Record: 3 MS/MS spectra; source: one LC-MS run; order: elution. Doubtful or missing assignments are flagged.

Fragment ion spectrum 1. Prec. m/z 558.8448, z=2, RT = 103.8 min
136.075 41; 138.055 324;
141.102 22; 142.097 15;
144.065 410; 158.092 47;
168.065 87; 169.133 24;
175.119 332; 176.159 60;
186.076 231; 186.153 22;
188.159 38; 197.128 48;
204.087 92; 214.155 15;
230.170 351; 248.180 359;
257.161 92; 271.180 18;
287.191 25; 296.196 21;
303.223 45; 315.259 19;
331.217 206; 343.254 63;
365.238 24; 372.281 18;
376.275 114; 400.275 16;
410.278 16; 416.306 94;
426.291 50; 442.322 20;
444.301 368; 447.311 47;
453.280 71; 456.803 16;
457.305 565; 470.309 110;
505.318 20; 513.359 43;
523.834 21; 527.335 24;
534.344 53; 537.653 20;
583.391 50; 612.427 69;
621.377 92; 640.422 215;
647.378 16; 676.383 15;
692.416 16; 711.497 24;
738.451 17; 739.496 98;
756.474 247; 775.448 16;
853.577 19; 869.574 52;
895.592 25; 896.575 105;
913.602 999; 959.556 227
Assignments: none made
Shortlist: unknown

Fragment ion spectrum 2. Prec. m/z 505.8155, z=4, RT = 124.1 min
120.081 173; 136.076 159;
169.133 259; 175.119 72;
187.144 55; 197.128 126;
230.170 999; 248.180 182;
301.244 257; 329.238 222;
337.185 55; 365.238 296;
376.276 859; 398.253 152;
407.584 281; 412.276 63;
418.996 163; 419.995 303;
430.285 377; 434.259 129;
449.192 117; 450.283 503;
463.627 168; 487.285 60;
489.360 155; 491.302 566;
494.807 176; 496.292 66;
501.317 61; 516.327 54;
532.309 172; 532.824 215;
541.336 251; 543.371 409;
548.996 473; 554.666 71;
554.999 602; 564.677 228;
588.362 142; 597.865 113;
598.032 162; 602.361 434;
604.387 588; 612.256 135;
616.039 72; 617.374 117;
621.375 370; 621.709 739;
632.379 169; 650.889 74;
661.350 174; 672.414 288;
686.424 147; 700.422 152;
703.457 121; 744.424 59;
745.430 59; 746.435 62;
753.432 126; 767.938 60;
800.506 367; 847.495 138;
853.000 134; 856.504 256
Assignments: none made
Shortlist: not identified

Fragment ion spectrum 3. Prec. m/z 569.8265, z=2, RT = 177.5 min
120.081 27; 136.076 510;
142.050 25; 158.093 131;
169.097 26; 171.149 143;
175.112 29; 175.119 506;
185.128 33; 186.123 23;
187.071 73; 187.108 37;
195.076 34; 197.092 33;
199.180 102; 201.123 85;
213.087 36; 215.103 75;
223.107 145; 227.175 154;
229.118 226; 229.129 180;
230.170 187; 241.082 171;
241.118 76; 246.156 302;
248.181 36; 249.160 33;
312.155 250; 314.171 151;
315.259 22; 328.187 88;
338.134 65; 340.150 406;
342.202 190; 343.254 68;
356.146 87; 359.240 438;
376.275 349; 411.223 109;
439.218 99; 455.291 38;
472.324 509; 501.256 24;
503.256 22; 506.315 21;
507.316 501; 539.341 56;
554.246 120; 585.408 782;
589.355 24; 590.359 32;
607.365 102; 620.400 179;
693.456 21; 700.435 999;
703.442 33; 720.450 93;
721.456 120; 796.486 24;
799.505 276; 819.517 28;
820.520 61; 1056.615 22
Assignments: none made
Shortlist: unassigned

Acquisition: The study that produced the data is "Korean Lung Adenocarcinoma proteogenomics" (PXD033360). The sample derives from Homo sapiens. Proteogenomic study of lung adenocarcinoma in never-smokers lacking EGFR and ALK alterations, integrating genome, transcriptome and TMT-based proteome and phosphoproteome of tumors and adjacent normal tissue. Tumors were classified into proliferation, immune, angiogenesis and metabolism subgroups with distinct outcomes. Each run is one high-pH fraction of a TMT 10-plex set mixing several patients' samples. For digestion, trypsin was used. MS/MS on Q Exactive, fragmentation by HCD.